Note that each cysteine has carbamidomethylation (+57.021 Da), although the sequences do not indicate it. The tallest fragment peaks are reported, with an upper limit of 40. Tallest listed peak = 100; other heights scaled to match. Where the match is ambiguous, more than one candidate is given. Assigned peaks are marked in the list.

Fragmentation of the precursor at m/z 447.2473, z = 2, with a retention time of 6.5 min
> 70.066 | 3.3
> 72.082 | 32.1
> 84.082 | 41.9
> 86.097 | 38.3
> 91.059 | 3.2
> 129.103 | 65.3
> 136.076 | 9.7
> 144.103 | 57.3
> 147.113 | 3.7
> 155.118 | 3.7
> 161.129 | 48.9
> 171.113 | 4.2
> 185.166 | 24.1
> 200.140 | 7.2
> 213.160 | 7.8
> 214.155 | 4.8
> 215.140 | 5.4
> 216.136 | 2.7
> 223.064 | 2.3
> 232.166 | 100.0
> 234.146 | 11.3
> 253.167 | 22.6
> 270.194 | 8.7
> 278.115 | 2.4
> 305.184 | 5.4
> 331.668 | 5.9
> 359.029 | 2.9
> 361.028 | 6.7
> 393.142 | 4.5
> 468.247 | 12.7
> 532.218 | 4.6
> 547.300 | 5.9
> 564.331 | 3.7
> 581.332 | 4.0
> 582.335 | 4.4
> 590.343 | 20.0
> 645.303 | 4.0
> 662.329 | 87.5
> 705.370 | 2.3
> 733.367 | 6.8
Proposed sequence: unassigned
Observed mass: 892.480 Da

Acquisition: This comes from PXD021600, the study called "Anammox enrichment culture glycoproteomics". The study covers Candidatus Kuenenia stuttgartensis and Candidatus Brocadia sapporoensis. Sample details: material: enrichment culture biomass. Peptides were generated by digestion with trypsin. Instrument = Q Exactive; fragmentation = HCD.